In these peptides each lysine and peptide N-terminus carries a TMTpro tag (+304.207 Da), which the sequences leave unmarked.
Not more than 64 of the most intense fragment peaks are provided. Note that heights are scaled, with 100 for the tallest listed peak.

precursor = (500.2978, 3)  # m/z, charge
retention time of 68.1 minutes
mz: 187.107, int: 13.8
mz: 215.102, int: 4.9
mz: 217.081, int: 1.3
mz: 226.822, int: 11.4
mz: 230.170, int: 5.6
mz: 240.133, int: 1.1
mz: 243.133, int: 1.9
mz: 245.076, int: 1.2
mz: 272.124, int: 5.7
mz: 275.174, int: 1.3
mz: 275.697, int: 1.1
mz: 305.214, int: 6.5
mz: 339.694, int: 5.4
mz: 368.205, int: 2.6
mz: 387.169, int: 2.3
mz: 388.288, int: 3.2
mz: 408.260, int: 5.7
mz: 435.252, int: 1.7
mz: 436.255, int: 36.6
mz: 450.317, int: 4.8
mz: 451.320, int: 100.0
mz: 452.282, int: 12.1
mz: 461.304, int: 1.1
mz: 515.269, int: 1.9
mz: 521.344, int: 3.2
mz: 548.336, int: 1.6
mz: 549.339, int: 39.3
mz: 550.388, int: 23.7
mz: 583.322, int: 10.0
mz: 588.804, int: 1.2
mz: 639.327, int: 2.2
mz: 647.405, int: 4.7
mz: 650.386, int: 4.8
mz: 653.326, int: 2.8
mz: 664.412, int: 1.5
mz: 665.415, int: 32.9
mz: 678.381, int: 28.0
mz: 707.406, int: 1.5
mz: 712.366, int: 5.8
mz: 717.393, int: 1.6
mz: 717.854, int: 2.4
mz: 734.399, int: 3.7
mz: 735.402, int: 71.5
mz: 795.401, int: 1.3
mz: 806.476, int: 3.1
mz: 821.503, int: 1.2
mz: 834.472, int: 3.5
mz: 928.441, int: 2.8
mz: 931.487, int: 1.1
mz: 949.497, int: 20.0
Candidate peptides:
1. MLEGVDVK - secure
Chemical formula: C54[13C]14H117N11[15N]4O19S | Theoretical neutral mass: 1497.8722 Da | Mass error: -0.4 ppm | Explained intensity: 82% | Measured neutral mass: 1497.872 Da | Order taken from the database: none
Peak annotations: 451.320: y1 | 550.388: y2 | 275.697: y2(2+) | 665.415: y3 | 821.503: y5 | 436.255: b1 | 549.339: b2 | 678.381: b3 | 735.402: b4 | 834.472: b5 | 949.497: b6 | 647.405: y3-H2O | 717.393: b4-H2O | 931.487: b6-H2O | 408.260: a1 | 521.344: a2 | 650.386: a3 | 707.406: a4 | 806.476: a5 | 187.107: VD-CO internal | 215.102: VD internal | 243.133: LE internal | 272.124: GVD internal | 305.214: cleaved tag

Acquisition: Proteins were proteolysed with trypsin. Instrument | Orbitrap Fusion Lumos.